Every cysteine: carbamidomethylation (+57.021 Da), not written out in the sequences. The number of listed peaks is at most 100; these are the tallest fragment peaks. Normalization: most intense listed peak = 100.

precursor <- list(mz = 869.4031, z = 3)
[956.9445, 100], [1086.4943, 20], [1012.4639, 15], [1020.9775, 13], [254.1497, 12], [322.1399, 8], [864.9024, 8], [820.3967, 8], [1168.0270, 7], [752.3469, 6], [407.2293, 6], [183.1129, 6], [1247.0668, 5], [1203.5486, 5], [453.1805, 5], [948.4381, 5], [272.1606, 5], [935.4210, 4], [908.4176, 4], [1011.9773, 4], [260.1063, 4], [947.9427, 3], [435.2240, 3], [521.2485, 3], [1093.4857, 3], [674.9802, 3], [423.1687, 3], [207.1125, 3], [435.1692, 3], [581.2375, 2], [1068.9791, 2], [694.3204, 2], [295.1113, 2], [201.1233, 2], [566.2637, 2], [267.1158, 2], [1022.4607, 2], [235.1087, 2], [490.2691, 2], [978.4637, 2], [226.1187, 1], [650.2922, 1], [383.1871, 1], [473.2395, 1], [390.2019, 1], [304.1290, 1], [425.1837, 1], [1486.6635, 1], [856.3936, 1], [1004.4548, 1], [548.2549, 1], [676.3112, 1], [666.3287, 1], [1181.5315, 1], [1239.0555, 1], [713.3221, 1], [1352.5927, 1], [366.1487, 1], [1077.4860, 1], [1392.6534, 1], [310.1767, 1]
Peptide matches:
1) ISAYMQPSPQPAREDDAVENTMR | 99%
Mods: none
Elemental formula: C108H172N32O39S2
Explained intensity: 90%
Bonds covered: 13 of 22
Protein match: CBS domain-containing protein (F7D13_02360, A0ABX6EDL0)
Position in protein: 72-94
Identified fragments: 521.2485 = y4+, 650.2922 = y5+, 820.3967 = y7+, 935.4210 = y8+, 752.3469 = y13++, 864.9024 = y15++, 908.4176 = y16++, 956.9445 = y17++, 1020.9775 = y18++, 1086.4943 = y19++, 1168.0270 = y20++, 1203.5486 = y21++, 1247.0668 = y22++, 201.1233 = b2+, 272.1606 = b3+, 435.2240 = b4+, 566.2637 = b5+, 694.3204 = b6+, 1486.6635 = y13-NH3+, 856.3936 = y15-NH3++, 947.9427 = y17-H2O++, 948.4381 = y17-NH3++, 1011.9773 = y18-H2O++, 1012.4639 = y18-NH3++, 1077.4860 = y19-H2O++, 183.1129 = b2-H2O+, 254.1497 = b3-H2O+, 548.2549 = b5-H2O+, 676.3112 = b6-H2O+, 407.2293 = a4+, 666.3287 = a6+, 207.1125 = int(AY-CO), 226.1187 = int(QP), 235.1087 = int(AY), 260.1063 = int(MQ), 267.1158 = int(YM-CO), 295.1113 = int(YM), 304.1290 = int(SAY-H2O), 322.1399 = int(SAY), 366.1487 = int(AYM), 423.1687 = int(YMQ), 453.1805 = int(SAYM)

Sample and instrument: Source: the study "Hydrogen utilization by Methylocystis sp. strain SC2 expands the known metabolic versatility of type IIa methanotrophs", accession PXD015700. The sample comes from Methylocystis hydrogenophila. Conditions of this sample: strain: SC2; material: cells. Proteins were cut into peptides with trypsin. Analysis was carried out on Q Exactive.